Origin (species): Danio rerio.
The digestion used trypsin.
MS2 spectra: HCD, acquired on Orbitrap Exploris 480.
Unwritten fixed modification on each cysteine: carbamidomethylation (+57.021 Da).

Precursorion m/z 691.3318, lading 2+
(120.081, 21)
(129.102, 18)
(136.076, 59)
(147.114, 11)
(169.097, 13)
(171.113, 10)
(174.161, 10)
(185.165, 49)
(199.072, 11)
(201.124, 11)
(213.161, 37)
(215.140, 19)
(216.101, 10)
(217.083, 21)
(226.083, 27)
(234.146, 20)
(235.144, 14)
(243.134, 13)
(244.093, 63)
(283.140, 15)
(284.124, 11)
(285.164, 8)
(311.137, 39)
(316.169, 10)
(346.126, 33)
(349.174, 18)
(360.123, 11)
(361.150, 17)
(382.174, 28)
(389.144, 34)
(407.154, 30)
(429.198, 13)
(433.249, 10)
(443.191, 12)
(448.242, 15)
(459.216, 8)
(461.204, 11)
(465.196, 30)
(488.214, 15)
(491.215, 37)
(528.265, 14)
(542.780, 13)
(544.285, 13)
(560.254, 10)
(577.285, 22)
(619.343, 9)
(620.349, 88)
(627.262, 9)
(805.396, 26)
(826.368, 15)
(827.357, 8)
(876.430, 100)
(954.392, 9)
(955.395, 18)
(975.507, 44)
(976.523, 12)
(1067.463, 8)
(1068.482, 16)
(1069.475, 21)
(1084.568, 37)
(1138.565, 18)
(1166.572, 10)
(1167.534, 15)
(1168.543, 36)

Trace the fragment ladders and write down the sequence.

The neutral mass is 1380.649 Da for the 2+ precursor at m/z 691.3318.

y ladder as read from the C-terminus, with water plus a proton (19.018) as the base:
y1 147.114: +128.096 = K
y2 234.146: +87.032 = S
y3 349.174: +115.028 = D
y4 448.242: +99.068 = V
y5 577.285: +129.043 = E
y7 805.396: +228.111 = a mass that would fit D + L/I, or E + V, or M + P
y8 876.430: +71.034 = A
y9 975.507: +99.077 = V
y10 1138.565: +163.058 = Y
From the last y ion up to MH+: 243.09 = a mass that would fit D + Q, or E + N, or G + W

The b-ion series, read from the N-terminus, with a start of 1.007 (one proton):
b2 244.093: +243.086 = a mass that would fit D + Q, or E + N, or G + W
b3 407.154: +163.061 = Y

Together the steps give [243.086]YVA[228.111]EVDSK, with each open stretch written as its mass.

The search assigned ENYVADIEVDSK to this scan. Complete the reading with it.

- EN: calculated 243.086, observed 243.086
- DI: calculated 228.111, observed 228.111
Calculated mass 1380.641 Da; observed 1380.649 Da.

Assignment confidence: 99%
What each peak is: 129.102 -> y1-H2O | 136.076 -> imm Y | 147.114 -> y1 | 216.101 -> a2 | 226.083 -> b2-H2O | 234.146 -> y2 | 244.093 -> b2 | 349.174 -> y3 | 389.144 -> b3-H2O | 407.154 -> b3 | 429.198 -> int ADIE | 448.242 -> y4 | 488.214 -> b4-H2O | 560.254 -> y5-NH3 | 577.285 -> y5 | 805.396 -> y7 | 876.430 -> y8 | 975.507 -> y9 | 1138.565 -> y10